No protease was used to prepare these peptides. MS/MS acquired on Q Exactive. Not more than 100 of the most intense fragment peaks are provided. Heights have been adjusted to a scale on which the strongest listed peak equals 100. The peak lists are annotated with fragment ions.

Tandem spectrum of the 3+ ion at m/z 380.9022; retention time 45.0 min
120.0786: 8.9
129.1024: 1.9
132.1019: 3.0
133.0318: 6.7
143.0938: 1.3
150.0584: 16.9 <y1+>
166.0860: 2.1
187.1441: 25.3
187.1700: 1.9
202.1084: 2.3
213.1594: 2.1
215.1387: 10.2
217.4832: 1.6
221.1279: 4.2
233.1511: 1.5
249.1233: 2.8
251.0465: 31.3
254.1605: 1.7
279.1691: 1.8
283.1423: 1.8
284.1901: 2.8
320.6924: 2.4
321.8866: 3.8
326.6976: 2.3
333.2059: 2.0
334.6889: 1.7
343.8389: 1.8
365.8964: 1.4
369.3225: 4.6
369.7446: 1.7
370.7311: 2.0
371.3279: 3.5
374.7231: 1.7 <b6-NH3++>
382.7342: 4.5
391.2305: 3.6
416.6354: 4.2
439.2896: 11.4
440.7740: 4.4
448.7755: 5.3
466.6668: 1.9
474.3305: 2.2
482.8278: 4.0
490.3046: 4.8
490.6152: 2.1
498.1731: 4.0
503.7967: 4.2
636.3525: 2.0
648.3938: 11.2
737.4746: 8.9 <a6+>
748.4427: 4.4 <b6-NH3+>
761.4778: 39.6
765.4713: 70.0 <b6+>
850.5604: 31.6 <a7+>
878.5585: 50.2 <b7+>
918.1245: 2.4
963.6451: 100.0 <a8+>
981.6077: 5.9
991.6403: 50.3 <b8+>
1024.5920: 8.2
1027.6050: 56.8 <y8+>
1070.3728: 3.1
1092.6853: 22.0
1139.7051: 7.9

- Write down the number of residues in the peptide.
  Residue count: 9.

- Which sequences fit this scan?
  IPRLREILM - 0.85

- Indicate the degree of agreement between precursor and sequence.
  The deviation from the calculated m/z of 380.9022 is -0.1 ppm.